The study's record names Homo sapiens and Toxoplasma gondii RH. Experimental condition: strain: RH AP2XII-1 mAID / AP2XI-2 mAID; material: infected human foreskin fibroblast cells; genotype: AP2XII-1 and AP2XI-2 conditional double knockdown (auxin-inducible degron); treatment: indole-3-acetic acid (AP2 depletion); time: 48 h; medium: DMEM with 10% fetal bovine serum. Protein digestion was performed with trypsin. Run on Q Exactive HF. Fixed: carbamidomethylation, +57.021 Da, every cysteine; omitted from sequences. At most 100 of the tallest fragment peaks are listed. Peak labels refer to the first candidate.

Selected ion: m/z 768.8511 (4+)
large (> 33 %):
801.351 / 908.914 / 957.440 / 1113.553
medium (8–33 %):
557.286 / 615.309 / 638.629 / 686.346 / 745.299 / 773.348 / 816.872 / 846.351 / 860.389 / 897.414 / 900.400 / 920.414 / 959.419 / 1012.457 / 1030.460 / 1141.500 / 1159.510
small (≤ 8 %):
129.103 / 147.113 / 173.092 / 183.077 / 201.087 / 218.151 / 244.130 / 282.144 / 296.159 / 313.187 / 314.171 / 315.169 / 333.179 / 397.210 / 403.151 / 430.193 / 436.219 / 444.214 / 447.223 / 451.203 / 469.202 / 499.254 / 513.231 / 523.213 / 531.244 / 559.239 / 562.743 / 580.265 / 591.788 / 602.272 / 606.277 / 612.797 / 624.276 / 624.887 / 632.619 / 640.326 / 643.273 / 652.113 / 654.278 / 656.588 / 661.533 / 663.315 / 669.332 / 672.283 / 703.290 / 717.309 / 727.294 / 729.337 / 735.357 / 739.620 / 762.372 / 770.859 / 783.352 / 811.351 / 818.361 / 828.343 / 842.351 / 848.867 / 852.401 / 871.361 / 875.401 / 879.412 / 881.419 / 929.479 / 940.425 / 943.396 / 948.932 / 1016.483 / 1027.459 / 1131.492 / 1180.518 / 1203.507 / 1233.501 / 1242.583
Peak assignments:
147.11	y1
218.15	y2
333.18	y3
447.22	y4
615.31	y6
686.35	y7
929.48	y9
1113.55	y11
557.29	y11++
1242.58	y12
773.35	y15++
816.87	y16++
860.39	y17++
908.91	y18++
606.28	y18+++
957.44	y19++
638.63	y19+++
920.41	y27+++
201.09	b2
314.17	b3
1030.46	b10
1159.51	b11
580.27	b11++
129.10	y1-H2O
315.17	y3-H2O
430.19	y4-NH3
783.35	y8-H2O
612.80	y12-H2O++
900.40	y18-NH3++
948.93	y19-NH3++
183.08	b2-H2O
296.16	b3-H2O
397.21	b4-H2O
1012.46	b10-H2O
1141.50	b11-H2O
173.09	a2
244.13	int DK
282.14	int PPS
313.19	int PSK
469.20	int PANDA
499.25	int PSKDA
Interpretation: EALTGEDKADEPPSSSSEEPSKDAPANDAK - 99%
PTMs: none
Theoretical neutral mass: 3071.3691 Da
Error: +2.0 ppm
Bond coverage: 17 of 29
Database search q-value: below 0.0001
Protein: Uncharacterized protein (BN1205_063510, B9Q6X0)
Location: 98-127
Organism: Toxoplasma gondii
Residues the ladder does not order: E1-A2, T4-D10, S16-E18, P20-S21, K22-D23, P25-A26